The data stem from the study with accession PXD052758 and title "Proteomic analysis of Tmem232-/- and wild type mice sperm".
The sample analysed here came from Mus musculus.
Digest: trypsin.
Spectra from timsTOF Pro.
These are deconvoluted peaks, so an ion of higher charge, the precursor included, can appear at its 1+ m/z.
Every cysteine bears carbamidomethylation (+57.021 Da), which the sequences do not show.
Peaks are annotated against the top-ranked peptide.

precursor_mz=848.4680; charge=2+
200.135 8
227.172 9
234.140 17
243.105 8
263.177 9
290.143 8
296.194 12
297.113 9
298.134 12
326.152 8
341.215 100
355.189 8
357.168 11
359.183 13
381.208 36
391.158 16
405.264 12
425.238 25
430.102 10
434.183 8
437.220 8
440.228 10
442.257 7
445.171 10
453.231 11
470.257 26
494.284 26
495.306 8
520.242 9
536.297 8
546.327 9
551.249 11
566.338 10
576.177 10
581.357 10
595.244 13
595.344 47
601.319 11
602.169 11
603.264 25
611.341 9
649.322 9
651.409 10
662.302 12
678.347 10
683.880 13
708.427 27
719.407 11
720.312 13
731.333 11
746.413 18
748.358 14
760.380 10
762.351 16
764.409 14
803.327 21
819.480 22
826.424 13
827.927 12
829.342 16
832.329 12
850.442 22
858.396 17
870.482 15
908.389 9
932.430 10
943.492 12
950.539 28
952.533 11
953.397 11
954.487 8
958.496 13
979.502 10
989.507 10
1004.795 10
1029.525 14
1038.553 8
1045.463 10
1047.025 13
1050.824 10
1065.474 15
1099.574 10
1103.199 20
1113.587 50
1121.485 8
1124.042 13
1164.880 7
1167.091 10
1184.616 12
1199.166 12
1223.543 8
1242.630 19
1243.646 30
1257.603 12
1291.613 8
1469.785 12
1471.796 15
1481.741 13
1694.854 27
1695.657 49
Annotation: 234.140 is y(2); 381.208 is y(3); 595.344 is y(5); 708.427 is y(6); 950.539 is y(8); 1113.587 is y(9); 1242.630 is y(10); 678.347 is y(11)++; 1469.785 is y(12); 227.172 is b(2); 341.215 is b(3); 746.413 is b(6); 1184.616 is b(10)-H2O; 470.257 is int(LNLE)
Top candidate: ILNLEYNQLTIFSK
Probability correct: 99%
Not ruled out: none found
Mods: none; Share of listed intensity explained: 27%; Organism: Mus musculus; Precursor neutral mass: 1694.921 Da; Residues the ladder does not order: N7-Q8, T10-I11, S13-K14